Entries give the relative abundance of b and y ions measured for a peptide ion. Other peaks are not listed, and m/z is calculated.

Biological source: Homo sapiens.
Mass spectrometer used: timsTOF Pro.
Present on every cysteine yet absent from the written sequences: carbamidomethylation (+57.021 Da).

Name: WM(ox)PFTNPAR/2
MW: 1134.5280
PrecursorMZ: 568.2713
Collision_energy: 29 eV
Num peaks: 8
334.122 35 b2
343.209 22 y3
457.252 41 y4
558.299 29 y5
705.368 18 y6
802.421 100 y7
949.456 17 y8
961.424 36 b8

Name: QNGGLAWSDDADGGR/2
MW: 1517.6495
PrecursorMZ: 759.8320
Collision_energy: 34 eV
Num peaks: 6
475.226 63 y5
792.312 49 y8
814.384 94 b8
978.391 46 y9
1049.428 100 y10
1219.534 45 y12

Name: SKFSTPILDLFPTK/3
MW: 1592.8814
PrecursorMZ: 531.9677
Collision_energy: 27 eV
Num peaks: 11
324.671 65 b6^2+
345.213 100 y3
492.282 72 y4
551.282 72 b5
605.366 35 y5
648.335 78 b6
720.393 100 y6
761.419 58 b7
833.477 44 y7
946.561 16 y8
989.530 43 b9

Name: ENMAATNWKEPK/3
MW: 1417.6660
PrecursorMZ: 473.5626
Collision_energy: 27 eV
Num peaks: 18
244.093 71 b2
244.166 54 y2
373.208 100 y3
375.133 37 b3
401.216 46 y6^2+
446.170 41 b4
451.740 46 y7^2+
487.259 76 y8^2+
501.303 64 y4
522.777 67 y9^2+
588.261 46 b10^2+
588.298 51 y10^2+
645.319 19 y11^2+
687.382 49 y5
801.425 36 y6
902.473 57 y7
973.510 19 y8
1044.547 5 y9

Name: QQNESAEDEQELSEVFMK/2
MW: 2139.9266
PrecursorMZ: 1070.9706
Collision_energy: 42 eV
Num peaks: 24
257.124 37 b2
278.153 43 y2
371.167 9 b3
425.222 75 y3
500.210 30 b4
524.290 100 y4
587.242 19 b5
653.333 67 y5
658.279 14 b6
740.365 47 y6
787.322 27 b7
853.449 30 y7
902.349 10 b8
982.491 26 y8
1031.391 40 b9
1110.550 22 y9
1159.450 13 b10
1239.593 25 y10
1288.492 19 b11
1354.620 15 y11
1483.662 18 y12
1488.609 18 b13
1554.699 8 y13
1641.731 14 y14

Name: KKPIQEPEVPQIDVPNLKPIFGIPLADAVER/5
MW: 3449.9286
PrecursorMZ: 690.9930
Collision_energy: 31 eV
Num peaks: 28
304.162 21 y2
354.250 29 b3
403.230 59 y3
435.738 56 y8^2+
474.267 61 y4
525.303 30 b9^2+
573.830 100 b10^2+
589.294 63 y5
595.393 10 b5
637.859 68 b11^2+
660.331 63 y6
694.401 38 b12^2+
724.435 5 b6
751.914 46 b13^2+
773.415 47 y7
801.448 69 b14^2+
821.488 31 b7
870.468 46 y8
925.530 35 y17^2+
950.531 33 b8
963.538 51 b17^2+
983.552 12 y9
1032.578 34 y19^2+
1040.573 6 y10
1049.599 5 b9
1132.654 39 b20^2+
1234.699 34 b22^2+
1397.779 22 y13